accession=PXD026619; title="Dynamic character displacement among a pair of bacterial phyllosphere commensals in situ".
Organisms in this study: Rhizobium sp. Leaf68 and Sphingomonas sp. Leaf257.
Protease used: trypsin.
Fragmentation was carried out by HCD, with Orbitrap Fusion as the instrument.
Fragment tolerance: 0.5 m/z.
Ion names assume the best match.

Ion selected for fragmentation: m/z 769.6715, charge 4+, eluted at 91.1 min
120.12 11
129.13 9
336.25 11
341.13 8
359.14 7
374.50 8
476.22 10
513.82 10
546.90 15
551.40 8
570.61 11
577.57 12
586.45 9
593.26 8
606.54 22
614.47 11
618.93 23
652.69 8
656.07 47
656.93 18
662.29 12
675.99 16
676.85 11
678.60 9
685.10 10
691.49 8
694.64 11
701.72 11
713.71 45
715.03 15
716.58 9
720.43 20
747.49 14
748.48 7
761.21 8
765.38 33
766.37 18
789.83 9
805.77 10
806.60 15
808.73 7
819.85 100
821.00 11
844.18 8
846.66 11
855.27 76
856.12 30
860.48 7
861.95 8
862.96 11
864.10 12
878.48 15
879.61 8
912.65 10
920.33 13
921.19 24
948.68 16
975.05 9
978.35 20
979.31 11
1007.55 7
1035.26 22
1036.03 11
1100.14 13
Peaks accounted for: 606.54 -> y11++, 656.07 -> y12++, 713.71 -> y13++, 513.82 -> y14+++, 819.85 -> y15++, 546.90 -> y15+++, 855.27 -> y16++, 570.61 -> y16+++, 978.35 -> y18++, 652.69 -> y18+++, 1035.26 -> y19++, 336.25 -> b3, 593.26 -> b6, 878.48 -> b9, 1007.55 -> b10, 618.93 -> b12++, 476.22 -> b5-H2O, 747.49 -> b8-H2O, 860.48 -> b9-H2O, 748.48 -> b8-H2O 13C, 879.61 -> b9 13C
Candidates: {"VVHGTVTAIENDMAVIDVGLKSEGRVPLR": "very strong"}
PTMs: none
Precursor mass error: +0.7 ppm
Explained intensity: 48%
Protein: 30S ribosomal protein S1 (rpsA, A0A147J5T8)
Residues: 30-58
Order not shown by the fragments: V1-H3, G4-V6, T7-I9, G19-R29